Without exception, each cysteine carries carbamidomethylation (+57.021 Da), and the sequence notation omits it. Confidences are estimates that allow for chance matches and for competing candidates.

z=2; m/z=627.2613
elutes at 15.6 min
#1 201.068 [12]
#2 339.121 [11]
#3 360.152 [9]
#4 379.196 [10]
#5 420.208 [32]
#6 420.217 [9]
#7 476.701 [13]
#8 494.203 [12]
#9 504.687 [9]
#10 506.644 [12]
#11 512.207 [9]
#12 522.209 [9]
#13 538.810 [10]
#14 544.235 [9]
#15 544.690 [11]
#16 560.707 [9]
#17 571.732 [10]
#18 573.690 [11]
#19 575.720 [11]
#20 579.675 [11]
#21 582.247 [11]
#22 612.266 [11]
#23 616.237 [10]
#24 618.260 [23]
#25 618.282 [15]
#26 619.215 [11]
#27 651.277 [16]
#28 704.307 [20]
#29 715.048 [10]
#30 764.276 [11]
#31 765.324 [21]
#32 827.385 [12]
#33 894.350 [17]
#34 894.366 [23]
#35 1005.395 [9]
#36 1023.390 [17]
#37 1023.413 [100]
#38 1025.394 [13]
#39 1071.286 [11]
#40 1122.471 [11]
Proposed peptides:
1) MVEENCASADK (confidence 99%)
Mods: only the fixed ones; Formula: C48H80N14O21S2; Theoretical neutral mass: 1252.5064 Da; Precursor mass error: +1.3 ppm; Share of listed intensity explained: 42%; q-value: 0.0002; Source protein: 4Fe-4S ferredoxin-type domain-containing protein (NEF87_003629, A0ABY6HXR5); Protein positions: 257-267; Organism: Candidatus Lokiarchaeum; Neutral mass: 1252.508 Da
Matched peaks: 360.152 = b_3+ | 420.208 = y_4+ | 512.207 = y_9++ | 618.260 = parent-H2O++ | 651.277 = y_6+ | 765.324 = y_7+ | 894.366 = y_8+ | 1005.395 = y_9-H2O+ | 1023.413 = y_9+ | 1122.471 = y_10+

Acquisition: The sample material stems from Candidatus Lokiarchaeum ossiferum. Experimental condition: material: formaldehyde-crosslinked cell lysate; treatment: IgG beads (control); extract: immunoprecipitation, on-bead digest. Digestion was done with trypsin. Acquired on timsTOF HT.